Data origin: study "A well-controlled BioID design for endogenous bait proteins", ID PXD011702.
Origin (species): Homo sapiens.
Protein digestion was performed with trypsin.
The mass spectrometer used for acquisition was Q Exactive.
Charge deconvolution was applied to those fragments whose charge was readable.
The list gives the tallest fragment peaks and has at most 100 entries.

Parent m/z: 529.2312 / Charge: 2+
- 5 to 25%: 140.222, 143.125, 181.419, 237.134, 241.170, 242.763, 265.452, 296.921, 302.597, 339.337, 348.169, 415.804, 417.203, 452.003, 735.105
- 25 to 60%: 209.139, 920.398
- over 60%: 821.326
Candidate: HVEDEGESR (65%) / something else (35%)
Peak labels: 209.14 [a2] | 237.13 [b2] | 348.17 [b3-H2O] | 821.33 [y7] | 920.40 [y8]